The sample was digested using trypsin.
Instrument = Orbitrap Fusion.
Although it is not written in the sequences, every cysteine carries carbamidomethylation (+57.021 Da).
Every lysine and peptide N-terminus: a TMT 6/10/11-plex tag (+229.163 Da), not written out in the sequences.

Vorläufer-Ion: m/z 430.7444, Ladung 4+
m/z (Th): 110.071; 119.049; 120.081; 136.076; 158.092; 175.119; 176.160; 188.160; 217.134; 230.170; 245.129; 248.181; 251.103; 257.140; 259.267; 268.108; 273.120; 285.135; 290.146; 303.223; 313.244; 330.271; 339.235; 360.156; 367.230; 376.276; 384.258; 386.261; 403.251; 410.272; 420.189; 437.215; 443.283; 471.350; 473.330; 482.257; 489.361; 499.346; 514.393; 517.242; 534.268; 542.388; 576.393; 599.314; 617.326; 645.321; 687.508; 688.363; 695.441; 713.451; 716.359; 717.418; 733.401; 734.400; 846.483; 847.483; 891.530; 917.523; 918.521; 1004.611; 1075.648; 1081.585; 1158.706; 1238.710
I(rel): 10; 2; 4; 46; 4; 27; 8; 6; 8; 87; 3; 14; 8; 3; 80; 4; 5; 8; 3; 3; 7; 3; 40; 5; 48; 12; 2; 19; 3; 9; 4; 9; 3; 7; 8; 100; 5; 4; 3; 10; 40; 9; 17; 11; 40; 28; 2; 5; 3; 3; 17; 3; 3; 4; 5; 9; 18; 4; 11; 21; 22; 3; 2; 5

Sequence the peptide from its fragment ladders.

Neutral precursor mass: 1718.948 Da, from m/z 430.7444 at charge 4+.

y series read C-terminus first; origin at water plus a proton (19.018):
y1 175.119: +156.101 = R
y2 290.146: +115.027 = D
y3 437.215: +147.069 = F
y4 534.268: +97.053 = P
y5 891.530: +357.262 = K(+229.16)
y6 1004.611: +113.081 = L/I
y7 1075.648: +71.037 = A
y8 1238.710: +163.062 = Y
Remaining mass between the last y ion and MH+: 481.25 = a gap that fits D + H, after taking off the terminal +229.16 (order open)

The b-ion series, read from the N-terminus, with a start of 1.007 (one proton):
b1 367.230: +366.223 = H with the terminal +229.16
b2 482.257: +115.027 = D
b3 645.321: +163.064 = Y
b4 716.359: +71.038 = A

So the match is HDYALKPFDR, and its mass works out to 1718.951 Da. Caveat: nothing in these steps tells L from I.

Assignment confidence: very strong, 99%
Explained peaks:
- 482.26: b2
- 230.17: intact tag
- 367.23: b1
- 136.08: immonium Y
- 534.27: y4
- 339.24: a1
- 617.33: a3
- 645.32: b3
- 175.12: y1
- 1075.65: y7
- 1004.61: y6
- 891.53: y5
- 716.36: b4
- 517.24: y4-NH3
- 110.07: immonium H
- 437.22: y3
- 542.39: internal ALK
- 217.13: internal PF-CO
- 471.35: internal LK
- 1238.71: y8
- 360.16: internal PFD
- 273.12: y2-NH3
- 688.36: a4
- 120.08: immonium F
- 420.19: y3-NH3
- 158.09: y1-NH3
- 290.15: y2
- 245.13: internal PF
- 717.42: internal KPFD